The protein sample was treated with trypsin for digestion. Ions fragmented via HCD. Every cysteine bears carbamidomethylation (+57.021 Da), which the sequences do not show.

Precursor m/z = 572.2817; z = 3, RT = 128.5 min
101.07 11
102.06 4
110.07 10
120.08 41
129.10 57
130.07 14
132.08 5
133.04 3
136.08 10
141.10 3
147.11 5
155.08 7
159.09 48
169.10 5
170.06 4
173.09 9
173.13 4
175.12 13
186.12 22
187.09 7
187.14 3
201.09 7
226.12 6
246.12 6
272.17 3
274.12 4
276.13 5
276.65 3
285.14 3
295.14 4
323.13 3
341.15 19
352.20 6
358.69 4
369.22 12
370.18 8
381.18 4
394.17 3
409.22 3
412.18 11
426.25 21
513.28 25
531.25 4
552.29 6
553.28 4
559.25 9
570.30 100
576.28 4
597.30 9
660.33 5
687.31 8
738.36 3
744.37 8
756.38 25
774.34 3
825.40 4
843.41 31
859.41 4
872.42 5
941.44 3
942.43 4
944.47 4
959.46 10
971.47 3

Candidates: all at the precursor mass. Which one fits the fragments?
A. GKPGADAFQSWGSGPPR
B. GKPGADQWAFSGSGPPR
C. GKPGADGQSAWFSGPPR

Answer: A

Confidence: 99%
Interpreted peaks:
| m/z | ion |
|---|---|
| 101.07 | Imm-Q |
| 120.08 | Imm-F |
| 155.08 | int PG |
| 159.09 | Imm-W |
| 169.10 | b(2)-17 |
| 175.12 | y(1) |
| 186.12 | b(2) |
| 226.12 | int PGA |
| 246.12 | int SW-28 |
| 272.17 | y(2) |
| 274.12 | int SW |
| 276.13 | int FQ |
| 276.65 | y(6)-18^2 |
| 341.15 | int PGAD |
| 352.20 | y(3)-17 |
| 369.22 | y(3) |
| 370.18 | y(7)-17^2 |
| 409.22 | y(4)-17 |
| 412.18 | int PGADA |
| 426.25 | y(4) |
| 513.28 | y(5) |
| 552.29 | y(6)-18 |
| 559.25 | int PGADAF |
| 570.30 | y(6) |
| 597.30 | b(7) |
| 744.37 | b(8) |
| 756.38 | y(7) |
| 825.40 | y(8)-18 |
| 843.41 | y(8) |
| 872.42 | b(9) |
| 941.44 | b(10)-18 |
| 942.43 | b(10)-17 |
| 959.46 | b(10) |
| 971.47 | y(9) |